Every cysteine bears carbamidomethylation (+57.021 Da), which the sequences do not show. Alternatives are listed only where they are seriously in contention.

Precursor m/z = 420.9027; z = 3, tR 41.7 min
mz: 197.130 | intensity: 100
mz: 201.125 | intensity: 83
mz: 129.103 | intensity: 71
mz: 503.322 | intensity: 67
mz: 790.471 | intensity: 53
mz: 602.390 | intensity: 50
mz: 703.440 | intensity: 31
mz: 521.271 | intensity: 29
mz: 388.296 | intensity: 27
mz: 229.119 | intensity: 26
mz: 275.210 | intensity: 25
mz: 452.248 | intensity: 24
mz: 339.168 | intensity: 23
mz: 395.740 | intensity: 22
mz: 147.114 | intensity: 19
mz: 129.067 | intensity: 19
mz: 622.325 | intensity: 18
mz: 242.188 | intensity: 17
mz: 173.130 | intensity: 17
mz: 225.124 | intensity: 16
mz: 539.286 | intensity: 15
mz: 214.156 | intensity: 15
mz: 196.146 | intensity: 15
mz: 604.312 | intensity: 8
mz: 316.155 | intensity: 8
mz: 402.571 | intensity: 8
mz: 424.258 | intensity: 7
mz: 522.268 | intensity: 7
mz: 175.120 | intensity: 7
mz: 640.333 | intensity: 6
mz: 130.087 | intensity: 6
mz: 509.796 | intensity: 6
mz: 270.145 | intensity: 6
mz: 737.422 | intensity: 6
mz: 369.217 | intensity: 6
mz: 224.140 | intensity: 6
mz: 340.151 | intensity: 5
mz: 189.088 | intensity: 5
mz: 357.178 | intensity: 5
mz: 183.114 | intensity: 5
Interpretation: QIDLSTVDLKK selected as M+1
Confidence: 90%
Runners-up: n/a
PTMs: none; Chemical formula: C55H98N14O19; Calculated mass: 1258.7133 Da; Matched intensity: 71%; Backbone bonds with an ion: 9 of 10; Protein match: Mesencephalic astrocyte-derived neurotrophic factor (MANF, P55145); Residues: 124-134; Organism: Homo sapiens; Neutral mass: 1259.686 Da (M+1 peak); Residues the ladder does not order: Q1-I2
Peak annotations: 201.125 = int. LS; 129.103 = y1-H2O; 503.322 = y4; 790.471 = y7; 602.390 = y5; 703.440 = y6; 388.296 = y3; 229.119 = int. ID; 275.210 = y2; 339.168 = b3-H2O; 395.740 = y7++; 147.114 = y1; 242.188 = int. LK; 173.130 = int. LS-CO; 225.124 = b2-NH3; 539.286 = b5-H2O; 214.156 = a2; 316.155 = int. DLS; 640.333 = b6-H2O; 130.087 = y1-NH3; 509.796 = y9++; 224.140 = b2-H2O; 340.151 = b3-NH3; 189.088 = int. ST; 357.178 = b3; 183.114 = int. LS-H2O

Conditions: Species sampled: Homo sapiens. Digestion was done with trypsin. Acquired with HCD fragmentation.